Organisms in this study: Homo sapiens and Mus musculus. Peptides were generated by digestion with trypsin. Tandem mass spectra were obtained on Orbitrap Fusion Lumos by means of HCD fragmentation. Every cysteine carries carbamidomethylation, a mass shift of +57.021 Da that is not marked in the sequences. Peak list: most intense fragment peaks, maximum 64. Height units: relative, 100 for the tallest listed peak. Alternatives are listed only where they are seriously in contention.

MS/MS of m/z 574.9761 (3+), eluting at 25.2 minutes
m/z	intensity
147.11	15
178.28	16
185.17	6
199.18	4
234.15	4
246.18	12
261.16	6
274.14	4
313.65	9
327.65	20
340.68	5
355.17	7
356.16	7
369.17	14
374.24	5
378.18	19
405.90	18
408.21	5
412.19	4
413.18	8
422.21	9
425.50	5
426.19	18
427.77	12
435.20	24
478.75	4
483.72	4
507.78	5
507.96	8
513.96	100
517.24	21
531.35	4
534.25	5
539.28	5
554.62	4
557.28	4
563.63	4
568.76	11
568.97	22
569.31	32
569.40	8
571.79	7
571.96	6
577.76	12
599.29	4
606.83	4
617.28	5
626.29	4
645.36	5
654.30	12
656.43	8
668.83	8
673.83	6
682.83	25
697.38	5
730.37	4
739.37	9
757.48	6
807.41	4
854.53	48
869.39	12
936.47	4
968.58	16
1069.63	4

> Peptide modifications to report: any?
No, none to report.

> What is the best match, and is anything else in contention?
1) RTGSDHTNPTSPLLVK: 99%

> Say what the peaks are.
y1 147.11, y2 246.18, y5 569.40, y6 656.43, y7 757.48, y8 854.53, y8^2 427.77, y9 968.58, y10 1069.63, b5 517.24, b6 654.30, b6^2 327.65, b7^2 378.18, b8 869.39, b8^2 435.20, b9^2 483.72, b10^2 534.25, b11^2 577.76, b12^2 626.29, b13^2 682.83, b14^2 739.37, b7-18^2 369.17, b8-18^2 426.19, b11-18^2 568.76, b12-18^2 617.28, b13-18^2 673.83, b14-18^2 730.37, precursor-18^3 568.97, precursor-17^3 569.31

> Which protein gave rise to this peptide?
RalBP1-associated Eps domain-containing protein 1 (REPS1, Q96D71, Homo sapiens), residues 472 to 487.

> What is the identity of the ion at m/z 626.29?
The ion b12^2 gives the peak at m/z 626.29; it corresponds to the first 12 residues (RTGSDHTNPTSP), charge 2+.

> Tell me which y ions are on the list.
y1, y2, y5, y6, y7, y8, y9 and y10.

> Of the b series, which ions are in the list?
b5, b6, b7, b8, b9, b10, b11, b12, b13 and b14.